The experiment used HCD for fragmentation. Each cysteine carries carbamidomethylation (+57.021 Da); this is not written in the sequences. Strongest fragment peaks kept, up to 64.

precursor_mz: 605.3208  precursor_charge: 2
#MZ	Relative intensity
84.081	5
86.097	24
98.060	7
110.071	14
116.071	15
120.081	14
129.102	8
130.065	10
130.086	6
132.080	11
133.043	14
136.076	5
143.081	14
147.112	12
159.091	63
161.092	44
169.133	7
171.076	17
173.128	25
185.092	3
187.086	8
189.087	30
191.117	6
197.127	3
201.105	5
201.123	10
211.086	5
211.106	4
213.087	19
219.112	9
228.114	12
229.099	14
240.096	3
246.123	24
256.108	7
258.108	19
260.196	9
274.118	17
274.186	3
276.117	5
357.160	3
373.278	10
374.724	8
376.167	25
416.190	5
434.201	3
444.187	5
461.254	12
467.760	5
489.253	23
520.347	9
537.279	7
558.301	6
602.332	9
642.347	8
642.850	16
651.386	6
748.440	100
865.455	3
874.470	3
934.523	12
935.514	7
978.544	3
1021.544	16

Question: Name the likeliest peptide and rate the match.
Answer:
#1 TSSWPMFLLK: secure, 99%

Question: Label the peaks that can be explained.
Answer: 147.112 y1; 260.196 y2; 373.278 y3; 520.347 y4; 651.386 y5; 748.440 y6; 374.724 y6^2+; 934.523 y7; 467.760 y7^2+; 1021.544 y8; 189.087 b2; 276.117 b3; 129.102 y1-H2O; 130.086 y1-NH3; 171.076 b2-H2O; 258.108 b3-H2O; 444.187 b4-H2O; 161.092 a2; 201.105 int PM-CO; 229.099 int PM; 246.123 int SW-CO; 256.108 int SW-H2O; 274.118 int SW; 376.167 int PMF; 489.253 int PMFL; 602.332 int PMFLL; 84.081 imm. K-NH3; 86.097 imm. L/I; 120.081 imm. F; 159.091 imm. W

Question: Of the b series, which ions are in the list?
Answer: b2 and b3.

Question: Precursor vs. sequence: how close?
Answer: Against the calculated m/z of 605.3205, the error is +0.6 ppm.

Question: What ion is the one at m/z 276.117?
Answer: Assignment for m/z 276.117: b3, i.e. the first 3 residues (TSS), charge 1+.

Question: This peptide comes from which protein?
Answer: Sex comb on midleg-like protein 2 (SCML2, Q9UQR0), residues 138 to 147.